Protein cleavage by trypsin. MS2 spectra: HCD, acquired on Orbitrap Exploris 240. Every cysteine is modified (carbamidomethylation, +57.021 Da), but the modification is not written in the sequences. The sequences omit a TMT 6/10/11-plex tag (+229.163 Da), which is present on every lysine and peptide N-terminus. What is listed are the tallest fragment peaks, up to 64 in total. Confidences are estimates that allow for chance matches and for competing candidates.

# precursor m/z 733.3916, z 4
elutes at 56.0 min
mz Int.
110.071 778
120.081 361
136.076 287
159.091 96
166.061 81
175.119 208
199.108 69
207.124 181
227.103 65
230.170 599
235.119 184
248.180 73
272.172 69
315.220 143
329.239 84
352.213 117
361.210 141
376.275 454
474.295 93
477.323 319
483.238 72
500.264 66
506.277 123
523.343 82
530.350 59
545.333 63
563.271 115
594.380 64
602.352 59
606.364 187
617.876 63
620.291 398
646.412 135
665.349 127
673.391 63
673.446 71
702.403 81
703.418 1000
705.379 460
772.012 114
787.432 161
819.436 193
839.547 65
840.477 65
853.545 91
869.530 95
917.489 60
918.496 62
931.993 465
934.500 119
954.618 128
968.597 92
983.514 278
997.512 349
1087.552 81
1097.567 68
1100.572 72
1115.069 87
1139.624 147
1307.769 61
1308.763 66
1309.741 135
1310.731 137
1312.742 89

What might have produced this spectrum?
- MIAGANFYIVGRDPAGMPHPETK (confidence 99%)

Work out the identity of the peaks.
703.418 is y4, 110.071 is imm H, 230.170 is whole tag, 931.993 is b16++, 376.275 is y1, 120.081 is imm F, 997.512 is b17++, 477.323 is y2, 136.076 is imm Y, 819.436 is b13++, 606.364 is y3, 235.119 is PH internal, 207.124 is PH-CO internal, 787.432 is b6, 361.210 is b1, 934.500 is b7, 352.213 is y4++, 474.295 is b2, 199.108 is PE-CO internal, 1097.567 is b8, 227.103 is PE internal, 840.477 is y5, 545.333 is b3, 673.391 is b5, 917.489 is y15++, 602.352 is b4

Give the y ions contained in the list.
y1, y2, y3, y4, y5 and y15.

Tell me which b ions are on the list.
b1, b2, b3, b4, b5, b6, b7, b8, b13, b16 and b17.